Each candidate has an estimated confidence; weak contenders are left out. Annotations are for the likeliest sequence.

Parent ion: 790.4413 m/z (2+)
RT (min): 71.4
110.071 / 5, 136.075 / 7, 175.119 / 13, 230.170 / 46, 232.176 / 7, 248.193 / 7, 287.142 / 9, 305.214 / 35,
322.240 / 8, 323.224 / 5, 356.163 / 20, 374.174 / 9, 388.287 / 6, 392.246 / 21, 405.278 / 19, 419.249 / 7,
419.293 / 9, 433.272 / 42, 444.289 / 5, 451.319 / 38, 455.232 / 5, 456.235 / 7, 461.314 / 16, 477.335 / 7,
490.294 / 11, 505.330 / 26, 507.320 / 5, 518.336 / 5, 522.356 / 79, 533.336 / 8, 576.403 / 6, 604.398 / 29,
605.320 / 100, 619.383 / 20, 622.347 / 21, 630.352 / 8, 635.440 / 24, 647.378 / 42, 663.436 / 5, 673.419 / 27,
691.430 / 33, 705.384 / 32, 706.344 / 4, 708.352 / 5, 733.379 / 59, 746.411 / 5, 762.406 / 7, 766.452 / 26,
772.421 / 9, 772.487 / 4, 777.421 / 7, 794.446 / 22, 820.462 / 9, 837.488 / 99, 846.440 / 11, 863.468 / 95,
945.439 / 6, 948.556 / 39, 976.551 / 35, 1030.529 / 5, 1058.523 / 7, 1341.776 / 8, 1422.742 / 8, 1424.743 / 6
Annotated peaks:
305.214 cleaved tag
451.319 y1
461.314 b1
505.330 y2-NH3
518.336 b2
522.356 y2
619.383 a3
630.352 b3-NH3
635.440 y3
647.378 b3
766.452 a4
777.421 b4-NH3
794.446 b4
945.439 b5
1030.529 a6
1058.523 b6
Candidates:
1. [+304.2071]-RGEFC[+47.9847]IAK[+304.2071] 90%
Modifications: a TMTpro tag on the N-terminus, trioxidation on C5 and a TMTpro tag on K8
Formula: C56[13C]14H116N14[15N]4O20S
Monoisotopic mass: 1578.8685 Da
Backbone bonds with an ion: 7 of 7
Order not fixed by the main ion series: none

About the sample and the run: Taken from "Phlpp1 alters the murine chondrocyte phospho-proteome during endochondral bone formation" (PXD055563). Species: Mus musculus. Sample details: material: chondrocytes; extract: total protein (unenriched); fraction: 05. Digest: trypsin. The instrument in this experiment was Orbitrap Fusion Lumos.